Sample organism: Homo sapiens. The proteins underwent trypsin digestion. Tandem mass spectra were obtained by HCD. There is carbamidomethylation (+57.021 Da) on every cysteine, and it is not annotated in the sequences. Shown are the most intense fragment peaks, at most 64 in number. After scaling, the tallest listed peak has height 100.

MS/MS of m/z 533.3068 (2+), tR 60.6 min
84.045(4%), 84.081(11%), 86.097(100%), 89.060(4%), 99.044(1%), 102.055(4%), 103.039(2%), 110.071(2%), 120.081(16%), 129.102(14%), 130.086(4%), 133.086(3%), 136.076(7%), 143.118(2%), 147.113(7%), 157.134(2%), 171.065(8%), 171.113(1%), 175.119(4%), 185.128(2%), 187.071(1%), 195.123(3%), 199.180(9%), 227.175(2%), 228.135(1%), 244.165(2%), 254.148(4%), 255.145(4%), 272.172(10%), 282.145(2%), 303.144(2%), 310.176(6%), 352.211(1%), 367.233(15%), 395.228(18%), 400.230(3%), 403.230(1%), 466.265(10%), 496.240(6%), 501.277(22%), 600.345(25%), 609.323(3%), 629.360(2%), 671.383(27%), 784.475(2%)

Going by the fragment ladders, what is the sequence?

The precursor, m/z 533.3068 with charge state 2+, has neutral mass 1064.599 Da.

The y ions, taken from the C-terminus, build up from water plus a proton (19.018):
y1 175.119: +156.101 = R
y2 272.172: +97.053 = P
y3 400.230: +128.058 = Q
y4 501.277: +101.047 = T
y5 600.345: +99.068 = V
y6 671.383: +71.038 = A
End of the y ladder to MH+: 394.22 = a gap, left open

b series from the N-terminal end, starting value H+ (1.007):
b? 282.145: +281.138 = a gap, left open
b? 395.228: +113.083 = L/I
b? 466.265: +71.037 = A

Combined: <281.138>LAVTQPR. These steps give only the mass of each gap. Leu and Ile weigh the same, so both are written L.

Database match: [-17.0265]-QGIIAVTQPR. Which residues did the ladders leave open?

281.138: [-17.0265]-QGI, 281.138 by calculation
Peptide mass: 1064.598 Da (calculated).

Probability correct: 99%
Ion assignments:
84.045 → a1
86.097 → imm(L/I)
143.118 → int(GI-CO)
157.134 → int(IA-CO)
171.113 → int(GI)
175.119 → y1
185.128 → int(IA)
199.180 → int(II-CO)
227.175 → int(II)
254.148 → a3
255.145 → y2-NH3
272.172 → y2
282.145 → b3
367.233 → a4
395.228 → b4
400.230 → y3
466.265 → b5
501.277 → y4
600.345 → y5
671.383 → y6